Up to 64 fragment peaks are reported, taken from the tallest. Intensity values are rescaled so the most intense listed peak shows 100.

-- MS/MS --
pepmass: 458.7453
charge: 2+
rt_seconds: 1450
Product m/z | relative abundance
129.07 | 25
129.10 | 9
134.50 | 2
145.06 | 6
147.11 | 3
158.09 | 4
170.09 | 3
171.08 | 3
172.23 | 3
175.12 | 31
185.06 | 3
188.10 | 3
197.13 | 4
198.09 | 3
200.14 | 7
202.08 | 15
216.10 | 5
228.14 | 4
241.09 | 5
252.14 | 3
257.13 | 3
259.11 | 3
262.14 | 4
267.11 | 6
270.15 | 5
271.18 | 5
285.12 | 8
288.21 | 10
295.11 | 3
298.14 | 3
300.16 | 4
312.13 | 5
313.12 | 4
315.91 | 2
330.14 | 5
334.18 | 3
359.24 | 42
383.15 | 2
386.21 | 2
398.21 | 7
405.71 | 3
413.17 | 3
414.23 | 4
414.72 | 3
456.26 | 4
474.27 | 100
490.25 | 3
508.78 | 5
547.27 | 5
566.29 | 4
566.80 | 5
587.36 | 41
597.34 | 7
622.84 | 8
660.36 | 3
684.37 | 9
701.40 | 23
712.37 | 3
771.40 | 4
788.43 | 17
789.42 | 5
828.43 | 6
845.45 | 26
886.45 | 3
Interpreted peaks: y1 +R 175.12, y2 +I 288.21, y3 +A 359.24, y4 +N(deam) 474.27, y5 +I 587.36, y6 +N 701.40, y7 +S 788.43, y8 +G 845.45, b2 +AG 129.07, b3 +S 216.10, b4 +N 330.14, y1-NH3 158.09, y2-NH3 271.18, y4-H2O 456.26, y6-NH3 684.37, y7-NH3 771.40, y8-NH3 828.43, y8-H2O(2+) 414.23, y8-NH3(2+) 414.72, b3-H2O 198.09, b4-H2O 312.13, b4-NH3 313.12, a3 188.10, int(GS) 145.06, int(NI-CO) 200.14, int(SN) 202.08, int(NI) 228.14, int(GSN-H2O) 241.09, int(GSN) 259.11, int(IN(deam)A) 300.16
Ranking:
#1 AGSNIN(deam)AIR (confidence 99%)
Modifications: deamidation on N6
Monoisotopic mass: 915.4774 Da
Intensity explained: 75%
Bonds covered: 8 of 8
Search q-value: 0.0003
Source protein: Ankyrin repeat domain-containing protein 17 isoform X1 (LOC113496677, A0A7E5VUF2)
Position in protein: 1927-1935
Taxon: Trichoplusia ni
Neutral mass: 915.476 Da
Residues whose order the peaks leave open: none

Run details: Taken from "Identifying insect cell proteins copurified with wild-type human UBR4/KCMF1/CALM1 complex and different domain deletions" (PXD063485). The sample comes from Trichoplusia ni. Sample conditions: strain: High Five cells; material: purified recombinant human UBR4/KCMF1/CALM1 complex with copurified insect proteins; extract: HisTrap affinity and size-exclusion purification. Protease for the digest: trypsin. Instrument = Orbitrap Exploris 480; fragmentation = HCD.